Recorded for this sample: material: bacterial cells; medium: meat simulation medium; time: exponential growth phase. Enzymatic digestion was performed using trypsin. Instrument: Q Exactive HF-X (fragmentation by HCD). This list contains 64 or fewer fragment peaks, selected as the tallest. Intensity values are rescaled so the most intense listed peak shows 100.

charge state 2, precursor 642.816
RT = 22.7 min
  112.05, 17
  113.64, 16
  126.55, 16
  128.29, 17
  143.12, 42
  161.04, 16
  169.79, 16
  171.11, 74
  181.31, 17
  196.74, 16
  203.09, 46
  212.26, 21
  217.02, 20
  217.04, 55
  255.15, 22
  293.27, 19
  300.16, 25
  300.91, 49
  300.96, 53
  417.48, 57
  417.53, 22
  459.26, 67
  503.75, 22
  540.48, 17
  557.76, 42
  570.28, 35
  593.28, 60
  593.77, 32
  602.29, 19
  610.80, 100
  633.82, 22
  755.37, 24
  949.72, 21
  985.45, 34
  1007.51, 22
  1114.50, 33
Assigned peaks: 143.12 [a2], 171.11 [b2], 255.15 [y2], 300.16 [b3], 557.76 [y9++], 593.28 [y10++], 633.82 [precursor-H2O++], 755.37 [y6], 985.45 [y8], 1114.50 [y9]
Best hit: VAETEEENKHV [98%]
Modified residues: none
Calculated mass: 1283.5994 Da
Intensity explained: 32%
Bonds covered: 5 of 10
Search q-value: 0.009
Observed mass: 1283.617 Da
Stretches of unproven order: T4-E5, E6-K9, H10-V11